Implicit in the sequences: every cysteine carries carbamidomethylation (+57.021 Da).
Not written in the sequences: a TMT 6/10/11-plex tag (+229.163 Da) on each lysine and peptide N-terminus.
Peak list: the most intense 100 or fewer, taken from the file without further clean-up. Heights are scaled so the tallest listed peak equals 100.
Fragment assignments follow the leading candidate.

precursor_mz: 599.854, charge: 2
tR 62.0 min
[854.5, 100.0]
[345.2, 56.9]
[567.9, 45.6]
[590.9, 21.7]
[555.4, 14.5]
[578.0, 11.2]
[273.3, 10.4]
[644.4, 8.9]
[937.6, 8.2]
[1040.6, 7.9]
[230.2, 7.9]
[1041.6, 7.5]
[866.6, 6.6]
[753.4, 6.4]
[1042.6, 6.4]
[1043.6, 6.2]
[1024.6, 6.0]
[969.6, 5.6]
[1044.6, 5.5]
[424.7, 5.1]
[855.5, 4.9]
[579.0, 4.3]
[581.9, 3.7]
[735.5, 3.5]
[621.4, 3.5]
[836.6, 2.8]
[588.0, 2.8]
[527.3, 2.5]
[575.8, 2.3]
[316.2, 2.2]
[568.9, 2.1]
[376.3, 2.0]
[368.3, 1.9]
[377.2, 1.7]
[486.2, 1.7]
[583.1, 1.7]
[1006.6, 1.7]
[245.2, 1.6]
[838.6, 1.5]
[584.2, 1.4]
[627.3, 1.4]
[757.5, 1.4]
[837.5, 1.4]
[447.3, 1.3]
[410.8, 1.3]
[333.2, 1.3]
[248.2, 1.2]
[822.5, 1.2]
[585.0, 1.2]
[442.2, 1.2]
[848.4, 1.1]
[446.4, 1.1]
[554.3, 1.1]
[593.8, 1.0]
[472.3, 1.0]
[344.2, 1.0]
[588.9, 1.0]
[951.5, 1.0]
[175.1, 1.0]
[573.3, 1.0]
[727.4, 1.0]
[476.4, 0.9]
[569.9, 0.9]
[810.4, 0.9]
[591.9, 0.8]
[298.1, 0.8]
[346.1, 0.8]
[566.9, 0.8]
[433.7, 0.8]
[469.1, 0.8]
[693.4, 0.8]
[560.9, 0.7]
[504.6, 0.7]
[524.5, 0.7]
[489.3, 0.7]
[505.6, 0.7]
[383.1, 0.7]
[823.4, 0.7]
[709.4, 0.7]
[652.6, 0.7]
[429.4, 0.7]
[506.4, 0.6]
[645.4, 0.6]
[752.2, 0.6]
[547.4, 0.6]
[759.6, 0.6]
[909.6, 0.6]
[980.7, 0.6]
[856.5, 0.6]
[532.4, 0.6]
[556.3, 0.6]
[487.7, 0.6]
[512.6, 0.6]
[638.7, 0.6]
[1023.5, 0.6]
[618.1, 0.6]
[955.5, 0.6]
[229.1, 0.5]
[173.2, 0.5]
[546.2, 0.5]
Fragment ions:
* 316.2 = y3-NH3
* 345.2 = b1
* 527.3 = a3
* 555.4 = b3
* 556.3 = b3 iso1
* 590.9 = precursor-H2O++
* 644.4 = y6
* 645.4 = y6 iso1
* 735.5 = b5-H2O
* 753.4 = b5
* 836.6 = y8-H2O
* 854.5 = y8
* 855.5 = y8 iso1
* 866.6 = b6
* 937.6 = b7
* 1024.6 = b8
Likeliest peptide: DPLPTIASR (almost certain, 99%)
Modified residues: only the fixed ones
Formula: C50[13C]4H92N13[15N]O16
Theoretical neutral mass: 1197.6920 Da
Explained intensity: 55%
Bonds covered: 6 of 8
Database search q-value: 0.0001
Protein: Large ribosomal subunit protein mL37 (MRPL37, Q9BZE1)
Species: Homo sapiens
Residues whose order the peaks leave open: P2-L3, P4-T5

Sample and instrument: The sample originates from Homo sapiens. Sample conditions: run type: fraction series; strain: Jurkat; material: cells; health: T-cell acute lymphoblastic leukemia cell line; time: 4 hours; tmt channels: vehicle (DMSO) x3, ALV1 1 µM, ALV2 1 µM; fraction: 8. The protease here was trypsin. Mass spectrometer: Orbitrap Fusion Lumos. Fragmentation method: CID. Low-resolution MS/MS; allow 0.5 m/z on fragment masses.